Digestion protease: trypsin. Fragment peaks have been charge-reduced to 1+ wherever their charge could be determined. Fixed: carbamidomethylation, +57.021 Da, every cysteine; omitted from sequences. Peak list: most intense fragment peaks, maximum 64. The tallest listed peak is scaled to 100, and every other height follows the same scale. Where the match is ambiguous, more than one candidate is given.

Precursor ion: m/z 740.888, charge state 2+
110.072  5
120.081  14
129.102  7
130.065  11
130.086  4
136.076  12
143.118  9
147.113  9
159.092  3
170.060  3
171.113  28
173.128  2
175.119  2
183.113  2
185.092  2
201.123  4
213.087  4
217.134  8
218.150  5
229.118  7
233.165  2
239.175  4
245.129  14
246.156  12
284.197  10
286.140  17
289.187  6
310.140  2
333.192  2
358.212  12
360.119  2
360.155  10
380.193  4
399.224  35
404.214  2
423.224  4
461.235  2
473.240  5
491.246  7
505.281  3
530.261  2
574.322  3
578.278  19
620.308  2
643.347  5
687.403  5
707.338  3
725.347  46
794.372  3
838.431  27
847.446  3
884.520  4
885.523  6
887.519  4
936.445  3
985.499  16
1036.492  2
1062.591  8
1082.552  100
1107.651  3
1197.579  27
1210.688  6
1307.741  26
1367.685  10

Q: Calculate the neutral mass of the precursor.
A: Take the m/z, subtract 1.00728, multiply what remains by 2, and you get 1479.761 Da.

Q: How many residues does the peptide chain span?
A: 14 amino acid residues.

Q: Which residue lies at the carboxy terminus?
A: The residue is lysine (K).

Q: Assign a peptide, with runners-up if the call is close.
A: IGIDPFLFSSDAAK (prob. 99%)

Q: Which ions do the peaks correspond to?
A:
147.113	y1+
218.150	y2+
289.187	y3+
404.214	y4+
491.246	y5+
578.278	y6+
725.347	y7+
838.431	y8+
985.499	y9+
1082.552	y10+
1197.579	y11+
1367.685	y13+
171.113	b2+
284.197	b3+
399.224	b4+
643.347	b6+
129.102	y1-H2O+
130.086	y1-NH3+
201.123	y2-NH3+
473.240	y5-H2O+
707.338	y7-H2O+
143.118	a2+
185.092	DP-CO internal
213.087	DP internal
217.134	PF-CO internal
229.118	ID internal
245.129	PF internal
286.140	GID internal
358.212	PFL internal
360.155	DPF internal
505.281	PFLF internal
120.081	immonium F

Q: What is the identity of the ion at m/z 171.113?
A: The ion at m/z 171.113 is b2+, corresponding to the first 2 residues (IG), charge 1+.